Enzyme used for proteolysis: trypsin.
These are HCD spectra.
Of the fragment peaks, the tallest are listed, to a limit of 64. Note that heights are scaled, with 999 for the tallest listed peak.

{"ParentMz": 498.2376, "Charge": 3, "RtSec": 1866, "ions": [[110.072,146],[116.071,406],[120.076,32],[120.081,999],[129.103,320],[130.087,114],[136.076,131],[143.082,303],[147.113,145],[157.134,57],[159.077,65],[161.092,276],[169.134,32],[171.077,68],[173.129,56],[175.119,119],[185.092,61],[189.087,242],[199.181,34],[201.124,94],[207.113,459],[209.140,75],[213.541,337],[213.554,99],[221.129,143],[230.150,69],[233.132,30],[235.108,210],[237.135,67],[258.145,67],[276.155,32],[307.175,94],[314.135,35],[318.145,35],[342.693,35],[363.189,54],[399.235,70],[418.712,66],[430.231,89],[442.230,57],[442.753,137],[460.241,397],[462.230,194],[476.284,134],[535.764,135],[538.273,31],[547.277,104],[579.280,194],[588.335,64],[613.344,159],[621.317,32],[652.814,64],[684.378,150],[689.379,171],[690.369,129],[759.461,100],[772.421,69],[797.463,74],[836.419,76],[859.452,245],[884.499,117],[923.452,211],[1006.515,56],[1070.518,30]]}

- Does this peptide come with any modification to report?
  Modified: yes (oxidation on M7).

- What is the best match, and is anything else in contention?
  STFSFSM[+15.9949]TKPSEK, 99%

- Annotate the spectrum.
  147.113 (y1); 276.155 (y2); 363.189 (y3); 460.241 (y4); 588.335 (y5); 689.379 (y6); 836.419 (y7); 418.712 (y7²⁺); 923.452 (y8); 462.230 (y8²⁺); 1070.518 (y9); 535.764 (y9²⁺); 579.280 (y10²⁺); 652.814 (y11²⁺); 189.087 (b2); 129.103 (y1-H2O); 130.087 (y1-NH3); 258.145 (y2-H2O); 442.230 (y4-H2O); 772.421 (y7-CH4SO); 859.452 (y8-CH4SO); 430.231 (y8-CH4SO²⁺); 547.277 (y10-CH4SO²⁺); 171.077 (b2-H2O); 318.145 (b3-H2O); 161.092 (a2); 185.092 (int(PS)); 207.113 (int(FS-CO)); 230.150 (int(TK)); 235.108 (int(FS)); 314.135 (int(PSE)); 120.081 (F immonium)